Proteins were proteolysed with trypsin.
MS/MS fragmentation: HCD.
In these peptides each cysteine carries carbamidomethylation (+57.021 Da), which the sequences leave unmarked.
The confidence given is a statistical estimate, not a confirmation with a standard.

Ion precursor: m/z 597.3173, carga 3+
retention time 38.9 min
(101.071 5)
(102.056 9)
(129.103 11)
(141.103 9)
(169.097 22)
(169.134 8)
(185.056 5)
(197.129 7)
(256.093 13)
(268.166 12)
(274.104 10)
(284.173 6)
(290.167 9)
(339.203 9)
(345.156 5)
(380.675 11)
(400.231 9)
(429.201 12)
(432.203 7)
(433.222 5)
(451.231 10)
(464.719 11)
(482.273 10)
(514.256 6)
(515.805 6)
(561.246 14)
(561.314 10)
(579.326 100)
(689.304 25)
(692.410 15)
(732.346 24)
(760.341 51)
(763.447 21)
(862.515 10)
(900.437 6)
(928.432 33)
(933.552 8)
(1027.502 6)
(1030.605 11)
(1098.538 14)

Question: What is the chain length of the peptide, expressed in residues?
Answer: Length: 17 residues.

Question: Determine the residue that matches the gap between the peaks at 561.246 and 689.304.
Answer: The spacing comes out at 128.058. That corresponds to glutamine (Q), residue mass 128.059.

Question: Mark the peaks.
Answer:
284.173  y(2) +HK
482.273  y(4) +PT
579.326  y(5) +P
290.167  y(5)++
692.410  y(6) +L
763.447  y(7) +A
862.515  y(8) +V
933.552  y(9) +A
1030.605  y(10) +P
515.805  y(10)++
432.203  b(4)
561.246  b(5) +E
689.304  b(6) +Q
345.156  b(6)++
760.341  b(7) +A
380.675  b(7)++
429.201  b(8)++ +P
928.432  b(9) +A
464.719  b(9)++
1027.502  b(10) +V
514.256  b(10)++
1098.538  b(11) +A
129.103  y(1)-H2O
561.314  y(5)-H2O
732.346  a(7)
900.437  a(9)
141.103  AP-CO internal
169.097  AP internal
268.166  PAV internal
339.203  APAV internal
433.222  PPTH internal
101.071  immonium Q
102.056  immonium E

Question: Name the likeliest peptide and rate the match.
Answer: RGSMEQAPAVALPPTHK, 99%

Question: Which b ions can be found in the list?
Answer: b4, b5, b6, b7, b8, b9, b10 and b11.